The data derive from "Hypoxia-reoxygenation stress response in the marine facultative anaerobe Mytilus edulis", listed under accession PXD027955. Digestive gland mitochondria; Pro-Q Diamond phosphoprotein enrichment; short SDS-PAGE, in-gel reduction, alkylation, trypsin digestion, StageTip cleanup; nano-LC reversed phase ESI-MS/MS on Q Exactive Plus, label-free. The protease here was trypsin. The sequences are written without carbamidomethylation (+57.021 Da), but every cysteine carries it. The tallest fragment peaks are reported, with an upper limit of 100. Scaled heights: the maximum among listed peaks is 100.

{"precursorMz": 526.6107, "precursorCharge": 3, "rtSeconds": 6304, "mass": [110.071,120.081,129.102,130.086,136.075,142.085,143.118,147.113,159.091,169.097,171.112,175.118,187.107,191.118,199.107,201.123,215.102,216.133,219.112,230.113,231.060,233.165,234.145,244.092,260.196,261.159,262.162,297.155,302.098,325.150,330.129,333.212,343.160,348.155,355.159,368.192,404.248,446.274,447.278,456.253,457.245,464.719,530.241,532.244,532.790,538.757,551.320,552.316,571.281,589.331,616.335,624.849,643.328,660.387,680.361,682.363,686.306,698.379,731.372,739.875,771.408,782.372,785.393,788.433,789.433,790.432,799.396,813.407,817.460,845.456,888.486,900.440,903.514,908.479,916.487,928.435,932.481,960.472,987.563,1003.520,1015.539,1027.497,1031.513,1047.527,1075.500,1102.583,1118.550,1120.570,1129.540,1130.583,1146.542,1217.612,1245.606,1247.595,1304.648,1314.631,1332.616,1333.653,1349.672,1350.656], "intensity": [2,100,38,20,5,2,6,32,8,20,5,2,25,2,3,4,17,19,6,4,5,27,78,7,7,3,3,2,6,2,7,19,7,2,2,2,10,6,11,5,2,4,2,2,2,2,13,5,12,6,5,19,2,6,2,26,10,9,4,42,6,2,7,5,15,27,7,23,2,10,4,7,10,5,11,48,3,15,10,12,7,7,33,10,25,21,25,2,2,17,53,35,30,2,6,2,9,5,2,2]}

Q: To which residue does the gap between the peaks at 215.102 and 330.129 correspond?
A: Measured gap 115.027 versus residue mass 115.027: a match to aspartate (D).

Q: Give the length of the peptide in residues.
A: It has 14 residues.

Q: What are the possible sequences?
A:
- VDDAIRDLEFAVSK: confident

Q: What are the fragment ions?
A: 120.081 immonium F | 234.145 y2+ | 739.875 y13++ | 129.102 y1-H2O+ | 1217.612 a11+ | 147.113 y1+ | 1245.606 b11+ | 682.363 y12++ | 187.107 a2+ | 130.086 y1-NH3+ | 624.849 y11++ | 216.133 y2-H2O+ | 333.212 y3+ | 215.102 b2+ | 551.320 y5+ | 404.248 y4+ | 330.129 b3+ | 1027.497 b9+ | 302.098 internal-DDA | 589.331 y10++ | 143.118 internal-AV-CO | 219.112 internal-FA | 231.060 internal-DD | 456.253 internal-DAIR | 908.479 y8+ | 171.112 internal-AV | 616.335 y11-NH3++ | 680.361 y6+ | 348.155 internal-EFA | 532.790 y9++ | 191.118 internal-FA-CO

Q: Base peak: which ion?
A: At m/z 120.081 the ion is immonium F, which denotes the immonium ion of phenylalanine.

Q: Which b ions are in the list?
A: b2, b3, b9 and b11.